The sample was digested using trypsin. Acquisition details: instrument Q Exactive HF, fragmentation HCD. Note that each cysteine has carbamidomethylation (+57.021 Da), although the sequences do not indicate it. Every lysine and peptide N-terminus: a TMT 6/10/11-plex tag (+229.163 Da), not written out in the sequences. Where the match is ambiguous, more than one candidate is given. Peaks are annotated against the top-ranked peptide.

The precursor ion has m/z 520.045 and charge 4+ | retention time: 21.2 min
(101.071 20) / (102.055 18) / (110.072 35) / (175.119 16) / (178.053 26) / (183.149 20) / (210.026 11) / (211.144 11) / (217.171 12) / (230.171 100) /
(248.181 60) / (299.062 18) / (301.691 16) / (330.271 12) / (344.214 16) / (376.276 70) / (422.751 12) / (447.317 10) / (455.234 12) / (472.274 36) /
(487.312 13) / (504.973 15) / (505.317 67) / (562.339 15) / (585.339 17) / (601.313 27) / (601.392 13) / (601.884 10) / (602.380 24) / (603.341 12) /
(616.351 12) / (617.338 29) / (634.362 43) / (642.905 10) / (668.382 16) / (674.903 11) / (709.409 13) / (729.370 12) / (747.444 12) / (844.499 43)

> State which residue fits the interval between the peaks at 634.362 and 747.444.
Here the gap is 113.082, a match for leucine or isoleucine (L/I) with its residue mass of 113.084.

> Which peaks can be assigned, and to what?
y1	376.276
y2	505.317
y3	634.362
y4	747.444
y5	844.499
y5²⁺	422.751
y6²⁺	601.392
y7²⁺	674.903
b1	344.214
b2	472.274
b3	601.313
b4	729.370
b6²⁺	617.338
y2-H2O	487.312
y3-H2O	616.351
y7-CH4SO²⁺	642.905
int PL-CO	183.149
int PL	211.144
Q immonium	101.071
E immonium	102.055
whole tag	230.171

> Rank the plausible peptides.
- NQEQM[Oxidation]KPLEEK: firm

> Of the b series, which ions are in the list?
b1, b2, b3, b4 and b6.